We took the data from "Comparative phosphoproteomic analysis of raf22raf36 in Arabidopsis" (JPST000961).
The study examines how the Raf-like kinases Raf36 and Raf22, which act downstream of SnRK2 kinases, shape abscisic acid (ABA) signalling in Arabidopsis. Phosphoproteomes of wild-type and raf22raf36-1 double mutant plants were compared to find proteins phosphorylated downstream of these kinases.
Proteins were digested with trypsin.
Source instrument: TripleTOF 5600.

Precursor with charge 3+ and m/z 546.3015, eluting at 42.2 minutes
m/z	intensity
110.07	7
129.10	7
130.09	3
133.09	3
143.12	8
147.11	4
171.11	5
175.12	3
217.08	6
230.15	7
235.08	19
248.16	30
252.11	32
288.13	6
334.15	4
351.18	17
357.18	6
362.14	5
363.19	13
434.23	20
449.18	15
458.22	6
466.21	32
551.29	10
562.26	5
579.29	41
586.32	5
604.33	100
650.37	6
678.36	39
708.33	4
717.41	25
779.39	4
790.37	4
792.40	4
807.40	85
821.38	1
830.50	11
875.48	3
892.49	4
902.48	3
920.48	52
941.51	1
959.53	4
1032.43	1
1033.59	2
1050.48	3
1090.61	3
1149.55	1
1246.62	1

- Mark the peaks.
  110.07 (imm(H)), 129.10 (y1-H2O), 130.09 (y1-NH3), 143.12 (internal-LG-CO), 147.11 (y1), 171.11 (internal-LG), 230.15 (y2-H2O), 235.08 (b2-NH3), 248.16 (y2), 252.11 (b2), 334.15 (b3-NH3), 351.18 (b3), 357.18 (internal-GIAD), 363.19 (y3), 434.23 (y4), 449.18 (b4-NH3), 466.21 (b4), 551.29 (a5), 562.26 (b5-NH3), 579.29 (b5), 586.32 (y6-H2O), 604.33 (y6), 650.37 (a6), 678.36 (b6), 717.41 (y7), 790.37 (b7-NH3), 807.40 (b7), 830.50 (y8), 892.49 (a8), 902.48 (b8-H2O), 920.48 (b8), 1090.61 (b10)

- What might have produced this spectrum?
  1) NHVDLVELLGIADTK (secure, 99%)

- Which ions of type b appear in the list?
  b2, b3, b4, b5, b6, b7, b8 and b10.

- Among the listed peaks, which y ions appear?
  y1, y2, y3, y4, y6, y7 and y8.

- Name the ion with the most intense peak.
  The peak at m/z 604.33 is y6: the last 6 residues (GIADTK), charge 1+.